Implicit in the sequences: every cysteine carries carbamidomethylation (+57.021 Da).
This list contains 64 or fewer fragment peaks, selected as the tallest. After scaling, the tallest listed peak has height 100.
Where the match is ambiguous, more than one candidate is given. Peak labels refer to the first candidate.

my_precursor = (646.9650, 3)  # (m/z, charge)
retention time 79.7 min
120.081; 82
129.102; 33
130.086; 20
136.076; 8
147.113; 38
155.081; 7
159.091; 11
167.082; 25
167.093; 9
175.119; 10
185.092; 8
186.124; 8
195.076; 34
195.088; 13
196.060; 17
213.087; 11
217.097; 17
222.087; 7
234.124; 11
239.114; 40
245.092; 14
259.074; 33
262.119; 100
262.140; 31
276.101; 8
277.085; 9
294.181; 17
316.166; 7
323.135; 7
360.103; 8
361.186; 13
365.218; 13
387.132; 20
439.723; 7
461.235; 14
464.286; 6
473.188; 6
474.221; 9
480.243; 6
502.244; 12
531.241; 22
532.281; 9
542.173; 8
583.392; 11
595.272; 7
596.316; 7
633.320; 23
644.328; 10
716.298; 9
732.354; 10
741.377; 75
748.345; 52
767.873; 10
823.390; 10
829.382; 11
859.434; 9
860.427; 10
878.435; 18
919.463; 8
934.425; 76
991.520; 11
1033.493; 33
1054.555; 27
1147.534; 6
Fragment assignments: 147.11 y(1) +K; 262.14 y(2) +D; 474.22 y(4) +PD; 531.24 y(5) +G; 644.33 y(6) +L; 741.38 y(7) +P; 878.44 y(8) +H; 439.72 y(8)++; 991.52 y(9) +L; 732.35 y(13)++; 767.87 y(14)++ +A; 277.09 b(2) +EM[+15.9949]; 129.10 y(1)-H2O; 130.09 y(1)-NH3; 860.43 y(8)-H2O; 823.39 y(15)-NH3++; 213.09 b(2)-CH4SO; 259.07 b(2)-H2O; 387.13 b(3)-H2O; 360.10 internal DDE; 365.22 internal PLGP; 473.19 internal DDEL; 480.24 internal PLGPD; 595.27 internal PLGPDD
Hits: {"EM[+15.9949]QADDELLHPLGPDDK": "confident"}
PTMs: oxidation on M2
Chemical formula: C81H127N21O32S
Monoisotopic mass: 1937.8677 Da
Precursor mass error: +2.8 ppm
Explained intensity: 35%
Source protein: Serine/threonine-protein kinase RIO2 (RIOK2, Q9BVS4)
Position in protein: 308-324
Measured neutral mass: 1937.873 Da
Residues the ladder does not order: E1-M2, D5-L8, P14-D15
Probable second peptide in the scan: FNVWDTAGQEK [z=2] - 262.12 b(2); 361.19 b(3); 461.24 y(4); 633.32 y(6); 748.35 y(7); 934.43 y(8); 1033.49 y(9); 1147.53 y(10)

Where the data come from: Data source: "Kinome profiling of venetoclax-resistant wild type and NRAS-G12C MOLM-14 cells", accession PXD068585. This one is from Homo sapiens. Experimental condition: strain: MOLM-14; material: cells; genotype: NRAS G12C; extract: multiplexed kinase inhibitor bead enrichment. Digestion: trypsin. Mass spectrometer: Q Exactive HF. Fragmentation method: HCD.